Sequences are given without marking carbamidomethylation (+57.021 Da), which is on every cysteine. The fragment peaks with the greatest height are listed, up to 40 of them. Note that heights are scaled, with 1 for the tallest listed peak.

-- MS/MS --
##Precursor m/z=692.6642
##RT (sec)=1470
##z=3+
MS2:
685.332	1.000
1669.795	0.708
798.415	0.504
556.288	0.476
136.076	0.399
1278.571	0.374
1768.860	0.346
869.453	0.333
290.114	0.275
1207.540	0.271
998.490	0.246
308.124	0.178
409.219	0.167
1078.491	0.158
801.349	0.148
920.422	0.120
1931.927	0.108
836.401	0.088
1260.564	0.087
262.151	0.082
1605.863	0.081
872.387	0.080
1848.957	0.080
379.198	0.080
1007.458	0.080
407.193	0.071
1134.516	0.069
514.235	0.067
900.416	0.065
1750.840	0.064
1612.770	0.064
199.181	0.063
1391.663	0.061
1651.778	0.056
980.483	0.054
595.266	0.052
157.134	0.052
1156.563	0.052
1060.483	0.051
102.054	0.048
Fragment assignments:
262.15 y2
409.22 y3
556.29 y4
685.33 y5
798.42 y6
869.45 y7
998.49 y8
1156.56 y10
1612.77 y14
1669.80 y15
1768.86 y16
1931.93 y17
308.12 b3
407.19 b4
920.42 b9
1007.46 b10
1078.49 b11
1207.54 b12
1278.57 b13
1391.66 b14
980.48 y8-H2O
1651.78 y15-H2O
1750.84 y16-H2O
290.11 b3-H2O
1060.48 b11-H2O
595.27 b12-H2O++
1260.56 b13-H2O
379.20 a4
102.05 imm. E
136.08 imm. Y
Leading candidate: GSYVGNRADSAEAIEFFSR
Match probability: 99%
Modified residues: none
Elemental formula: C90H134N26O31
Theoretical neutral mass: 2074.9708 Da
Precursor error: -0.0 ppm
Explained intensity: 89%
Neutral mass: 2074.971 Da
Residues whose order the peaks leave open: G1-S2, N6-D9, S18-R19

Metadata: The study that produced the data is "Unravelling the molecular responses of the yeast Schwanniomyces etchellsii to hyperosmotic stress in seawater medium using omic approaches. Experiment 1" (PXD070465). Proteins were cut into peptides with trypsin. Data acquired on TripleTOF 6600+.